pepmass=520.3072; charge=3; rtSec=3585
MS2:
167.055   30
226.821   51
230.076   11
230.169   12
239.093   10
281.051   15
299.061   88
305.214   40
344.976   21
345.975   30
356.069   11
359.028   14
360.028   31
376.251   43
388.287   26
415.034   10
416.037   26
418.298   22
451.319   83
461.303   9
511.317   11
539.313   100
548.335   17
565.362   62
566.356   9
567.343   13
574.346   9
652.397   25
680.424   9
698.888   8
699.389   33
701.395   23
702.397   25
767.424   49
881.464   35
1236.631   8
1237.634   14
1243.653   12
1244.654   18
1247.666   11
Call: [+304.2071]-AYIDNLNK[+304.2071]
Confidence: likely
Could also be: [+304.2071]-AYLDNLNK[+304.2071] (unlikely)
Fragment matches (top candidate): cleaved tag (305.214), b_1 (376.251), y_1 (451.319), a_2 (511.317), b_2 (539.313), y_2-NH3 (548.335), y_2 (565.362), b_3 (652.397), b_4 (767.424), b_5 (881.464)

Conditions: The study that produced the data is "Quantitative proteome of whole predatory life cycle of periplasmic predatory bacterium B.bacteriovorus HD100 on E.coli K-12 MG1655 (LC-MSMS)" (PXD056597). Biological source: Bdellovibrio bacteriovorus HD100. Sample conditions: strain: HD100 and K-12 MG1655; material: cell pellet; genotype: wild type; medium: Ca/HEPES buffer. The protein sample was treated with trypsin for digestion. Mass spectrometer: Orbitrap Fusion Lumos.